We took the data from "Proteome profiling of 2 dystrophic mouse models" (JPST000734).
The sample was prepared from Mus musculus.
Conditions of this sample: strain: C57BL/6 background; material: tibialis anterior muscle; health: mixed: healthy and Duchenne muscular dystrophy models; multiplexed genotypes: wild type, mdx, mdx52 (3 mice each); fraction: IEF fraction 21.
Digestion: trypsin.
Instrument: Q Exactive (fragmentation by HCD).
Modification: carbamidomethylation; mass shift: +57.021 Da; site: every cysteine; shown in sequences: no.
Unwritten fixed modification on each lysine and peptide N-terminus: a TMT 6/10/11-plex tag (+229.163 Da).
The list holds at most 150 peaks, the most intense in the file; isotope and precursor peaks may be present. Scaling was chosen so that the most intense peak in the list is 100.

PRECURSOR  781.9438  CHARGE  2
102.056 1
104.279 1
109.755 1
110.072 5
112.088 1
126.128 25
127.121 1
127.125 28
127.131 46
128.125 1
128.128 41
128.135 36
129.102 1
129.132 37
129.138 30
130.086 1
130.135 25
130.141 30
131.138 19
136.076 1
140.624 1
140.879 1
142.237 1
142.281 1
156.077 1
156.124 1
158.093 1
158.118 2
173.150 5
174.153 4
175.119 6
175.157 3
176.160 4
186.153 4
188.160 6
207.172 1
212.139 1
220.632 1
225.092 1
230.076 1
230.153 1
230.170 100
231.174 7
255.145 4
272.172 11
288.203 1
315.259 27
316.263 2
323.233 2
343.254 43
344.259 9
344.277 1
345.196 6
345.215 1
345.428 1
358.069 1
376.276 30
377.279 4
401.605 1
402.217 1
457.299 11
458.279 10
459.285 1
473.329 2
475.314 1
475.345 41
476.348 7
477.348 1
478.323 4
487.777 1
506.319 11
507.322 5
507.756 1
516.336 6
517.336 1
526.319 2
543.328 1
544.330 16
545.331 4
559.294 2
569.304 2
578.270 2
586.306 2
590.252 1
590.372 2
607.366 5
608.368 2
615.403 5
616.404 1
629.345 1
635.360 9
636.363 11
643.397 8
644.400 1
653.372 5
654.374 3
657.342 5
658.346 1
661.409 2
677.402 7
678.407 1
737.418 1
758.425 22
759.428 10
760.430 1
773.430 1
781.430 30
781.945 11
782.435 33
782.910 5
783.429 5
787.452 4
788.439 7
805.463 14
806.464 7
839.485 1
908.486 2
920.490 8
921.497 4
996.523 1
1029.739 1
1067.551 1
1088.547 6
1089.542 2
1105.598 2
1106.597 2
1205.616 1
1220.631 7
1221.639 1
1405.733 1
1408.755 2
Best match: INSVN(deam)QSDVK [near certain, 99%]
Modified residues: deamidation on N5; Molecular formula: C61[13C]8H117N15[15N]2O23; Precursor error: +0.8 ppm; Species: Mus musculus
Fragment matches:
y1 376.276
y2 475.345
y3 590.372
y4 677.402
y5 805.463
y6 920.490
y9 1220.631
b1 343.254
b2 457.299
b3 544.330
b4 643.397
b5 758.425
b8 1088.547
y5-H2O 787.452
y5-NH3 788.439
b3-H2O 526.319
a1 315.259
a3 516.336
a4 615.403
p-NH3++ 773.430
p++ 781.945
intact tag 230.170
tag reporter 126.128
tag reporter 127.121
tag reporter 127.125
tag reporter 127.131
tag reporter 128.125
tag reporter 128.128
tag reporter 128.135
tag reporter 129.132
tag reporter 129.138
tag reporter 130.135
tag reporter 130.141
tag reporter 131.138
intact tag isotope 231.174
a1 isotope 316.263
b1 isotope 344.259
y1 isotope 377.279
y2 isotope 476.348
y2 2nd isotope 477.348
a3 isotope 517.336
b3 isotope 545.331
a4 isotope 616.404
b4 isotope 644.400
y4 isotope 678.407
b5 isotope 759.428
b5 2nd isotope 760.430
y5 isotope 806.464
y6 isotope 921.497
b8 isotope 1089.542
y9 isotope 1221.639